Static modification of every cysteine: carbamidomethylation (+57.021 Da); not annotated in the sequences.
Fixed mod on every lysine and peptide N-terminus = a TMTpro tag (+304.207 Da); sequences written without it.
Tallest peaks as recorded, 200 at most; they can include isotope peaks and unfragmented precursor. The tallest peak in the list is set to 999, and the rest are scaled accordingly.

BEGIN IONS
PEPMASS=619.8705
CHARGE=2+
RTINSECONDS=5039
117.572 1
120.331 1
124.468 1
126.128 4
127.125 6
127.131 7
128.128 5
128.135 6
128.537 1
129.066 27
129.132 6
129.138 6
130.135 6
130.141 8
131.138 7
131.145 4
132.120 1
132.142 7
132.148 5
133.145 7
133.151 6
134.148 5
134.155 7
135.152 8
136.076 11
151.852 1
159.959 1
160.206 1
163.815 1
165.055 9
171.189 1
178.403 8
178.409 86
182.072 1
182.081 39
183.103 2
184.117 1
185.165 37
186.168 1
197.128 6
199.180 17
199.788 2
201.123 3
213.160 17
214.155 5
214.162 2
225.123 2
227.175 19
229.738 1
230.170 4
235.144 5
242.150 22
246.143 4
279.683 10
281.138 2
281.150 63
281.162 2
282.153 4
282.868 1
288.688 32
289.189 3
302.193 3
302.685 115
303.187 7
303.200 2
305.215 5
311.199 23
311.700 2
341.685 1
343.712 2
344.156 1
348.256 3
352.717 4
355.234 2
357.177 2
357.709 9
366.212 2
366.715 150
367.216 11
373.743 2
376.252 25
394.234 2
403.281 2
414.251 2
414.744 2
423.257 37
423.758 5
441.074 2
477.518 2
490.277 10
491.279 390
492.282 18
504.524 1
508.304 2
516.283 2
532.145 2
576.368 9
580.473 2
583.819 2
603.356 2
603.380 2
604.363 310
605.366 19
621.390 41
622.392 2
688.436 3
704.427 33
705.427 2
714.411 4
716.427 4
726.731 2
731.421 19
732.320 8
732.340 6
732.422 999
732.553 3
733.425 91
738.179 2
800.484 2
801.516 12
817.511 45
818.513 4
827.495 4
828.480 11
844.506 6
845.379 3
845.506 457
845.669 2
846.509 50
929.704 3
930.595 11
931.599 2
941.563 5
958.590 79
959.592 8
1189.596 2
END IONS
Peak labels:
* 182.081 = y1 +Y
* 281.150 = y2 +V
* 394.234 = y3 +L
* 376.252 = b1 +A
* 491.279 = b2 +D
* 604.363 = b3 +I
* 732.422 = b4 +Q
* 845.506 = b5 +L
* 958.590 = b6 +L
* 714.411 = b4-18
* 827.495 = b5-18
* 828.480 = b5-17
* 941.563 = b6-17
* 348.256 = a1
* 576.368 = a3
* 704.427 = a4
* 817.511 = a5
* 930.595 = a6
* 185.165 = int. LV-28
* 199.180 = int. LL-28
* 213.160 = int. LV
* 214.155 = int. IQ-28
* 227.175 = int. LL
* 242.150 = int. IQ
* 355.234 = int. IQL
* 357.177 = int. DIQ
* 136.076 = immonium Y
* 305.215 = whole tag
* 126.128 = reporter ion
* 127.125 = reporter ion
* 127.131 = reporter ion
* 128.128 = reporter ion
* 128.135 = reporter ion
* 129.132 = reporter ion
* 129.138 = reporter ion
* 130.135 = reporter ion
* 130.141 = reporter ion
* 131.138 = reporter ion
* 131.145 = reporter ion
* 132.142 = reporter ion
* 132.148 = reporter ion
* 133.145 = reporter ion
* 133.151 = reporter ion
* 134.148 = reporter ion
* 134.155 = reporter ion
* 135.152 = reporter ion
* 186.168 = int. LV-28 isotope
* 214.162 = int. LV isotope
* 282.153 = y2 isotope
* 492.282 = b2 isotope
* 605.366 = b3 isotope
* 705.427 = a4 isotope
* 733.425 = b4 isotope
* 818.513 = a5 isotope
* 846.509 = b5 isotope
* 931.599 = a6 isotope
* 959.592 = b6 isotope
Sequence: ADIQLLVY
Conf.: confident
Modifications: only the fixed ones | Chemical formula: C52[13C]7H96N10[15N]2O16 | Theoretical neutral mass: 1237.7243 Da | Share of listed intensity explained: 80% | Cleavages seen: 7 of 7 | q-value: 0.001 | Protein: Palmitoyl-protein thioesterase ABHD10, mitochondrial (ABHD10, Q9NUJ1) | Measured neutral mass: 1237.726 Da | Specificity: one end was not made by the enzyme

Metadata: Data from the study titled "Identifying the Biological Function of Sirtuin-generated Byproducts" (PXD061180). The sample is from Homo sapiens. The sample: strain: HCT116; material: cell lysate; extract: soluble fraction after 48-58 °C heat gradient; multiplexed treatments: water control, O-acetyl-ADP-ribose, ADP-ribose, nicotinamide, NAD, AMP (1 mM each). Digestion: trypsin. MS/MS on Orbitrap Fusion Lumos, fragmentation by HCD.